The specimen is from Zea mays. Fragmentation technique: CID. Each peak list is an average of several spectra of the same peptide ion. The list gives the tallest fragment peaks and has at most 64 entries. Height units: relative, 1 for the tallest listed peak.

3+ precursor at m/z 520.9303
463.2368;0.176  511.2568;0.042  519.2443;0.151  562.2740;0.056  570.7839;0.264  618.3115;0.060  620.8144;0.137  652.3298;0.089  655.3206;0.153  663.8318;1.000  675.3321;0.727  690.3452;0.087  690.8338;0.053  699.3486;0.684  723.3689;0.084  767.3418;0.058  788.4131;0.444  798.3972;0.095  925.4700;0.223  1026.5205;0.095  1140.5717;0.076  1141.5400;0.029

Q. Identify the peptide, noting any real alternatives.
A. YASVNTHLGVEQSR (0.99)

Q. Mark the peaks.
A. y12^2+ at 663.8318; y6 at 675.3321; y13^2+ at 699.3486; y7 at 788.4131; y10^2+ at 570.7839; y8 at 925.4700; y8^2+ at 463.2368; y12-17^2+ at 655.3206; y4 at 519.2443; y9 at 1026.5205; y13-18^2+ at 690.3452; y5 at 618.3115; y10-17^2+ at 562.2740; y13-17^2+ at 690.8338

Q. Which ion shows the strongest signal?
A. m/z 663.8318 is assigned as y12^2+, that is, the last 12 residues (SVNTHLGVEQSR), charge 2+.

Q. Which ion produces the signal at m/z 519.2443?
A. Ion y4 is the peak at m/z 519.2443: the last 4 residues (EQSR), charge 1+.